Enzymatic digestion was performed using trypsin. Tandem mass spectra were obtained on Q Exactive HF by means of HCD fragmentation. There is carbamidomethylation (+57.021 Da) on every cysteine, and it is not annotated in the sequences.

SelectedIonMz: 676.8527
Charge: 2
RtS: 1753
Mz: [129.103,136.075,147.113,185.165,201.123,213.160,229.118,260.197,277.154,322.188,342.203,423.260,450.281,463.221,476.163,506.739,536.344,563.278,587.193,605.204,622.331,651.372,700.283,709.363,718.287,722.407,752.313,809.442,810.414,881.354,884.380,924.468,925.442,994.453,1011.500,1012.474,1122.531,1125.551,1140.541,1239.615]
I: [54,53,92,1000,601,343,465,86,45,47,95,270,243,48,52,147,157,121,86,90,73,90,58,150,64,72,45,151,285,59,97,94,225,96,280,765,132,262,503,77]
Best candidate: IVESDSADIYLK - 0.99
Molecular formula: C60H97N13O22
Calculated mass: 1351.6871 Da
Precursor error: +2.8 ppm
Matched intensity: 61%
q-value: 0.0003
Stretches of unproven order: none
Peak annotations: y1-H2O 129.103 | imm Y 136.075 | y1 147.113 | a2 185.165 | int VE-CO 201.123 | b2 213.160 | int VE 229.118 | y2 260.197 | int IY 277.154 | b3 342.203 | y3 423.260 | int ADIY 463.221 | y4 536.344 | y5 651.372 | y6 722.407 | y7 809.442 | y8 924.468 | y9 1011.500 | y10-H2O 1122.531 | y10 1140.541 | y11 1239.615